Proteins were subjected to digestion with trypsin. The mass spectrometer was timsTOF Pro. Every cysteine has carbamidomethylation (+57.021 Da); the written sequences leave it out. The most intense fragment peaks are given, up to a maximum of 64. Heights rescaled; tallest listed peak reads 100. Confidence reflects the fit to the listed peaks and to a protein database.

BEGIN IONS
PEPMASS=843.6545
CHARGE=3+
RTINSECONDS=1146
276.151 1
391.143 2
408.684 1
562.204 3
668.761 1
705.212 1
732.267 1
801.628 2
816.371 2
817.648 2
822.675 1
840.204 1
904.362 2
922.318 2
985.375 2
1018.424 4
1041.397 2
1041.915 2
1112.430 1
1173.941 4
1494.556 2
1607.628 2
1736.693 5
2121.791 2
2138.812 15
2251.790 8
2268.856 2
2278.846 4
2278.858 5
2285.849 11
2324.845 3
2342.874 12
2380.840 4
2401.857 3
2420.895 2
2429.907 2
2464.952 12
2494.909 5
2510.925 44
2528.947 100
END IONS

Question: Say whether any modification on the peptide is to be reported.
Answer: Reportable modification: yes; oxidation on M3.

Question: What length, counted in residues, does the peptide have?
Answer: The peptide is 21 residues long.

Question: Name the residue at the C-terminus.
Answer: Lysine (K)

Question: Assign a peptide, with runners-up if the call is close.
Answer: WGM(+15.99)GNCAELCSNDSDCHKDEK
Confidence: 99%

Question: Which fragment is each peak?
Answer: y2 = 276.151, y6 = 816.371, y6++ = 408.684, y8 = 1018.424, y12 = 1494.556, y13 = 1607.628, y14 = 1736.693, y15++ = 904.362, y17++ = 1041.397, y19 = 2285.849, y20 = 2342.874, b3 = 391.143, b5 = 562.204, b8 = 922.318, b18 = 2138.812, y19-NH3 = 2268.856, y20-CH4SO = 2278.858, y20-H2O = 2324.845, b6-NH3 = 705.212, parent = 2528.947

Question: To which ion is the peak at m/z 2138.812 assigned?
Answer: The ion b18 accounts for m/z 2138.812: the first 18 residues (WGMGNCAELCSNDSDCHK), charge 1+.

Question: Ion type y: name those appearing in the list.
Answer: y2, y6, y8, y12, y13, y14, y15, y17, y19 and y20.

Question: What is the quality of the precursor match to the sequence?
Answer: That is an error of -1.7 ppm, since the calculated m/z is 843.6560.

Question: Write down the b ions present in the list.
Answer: b3, b5, b8 and b18.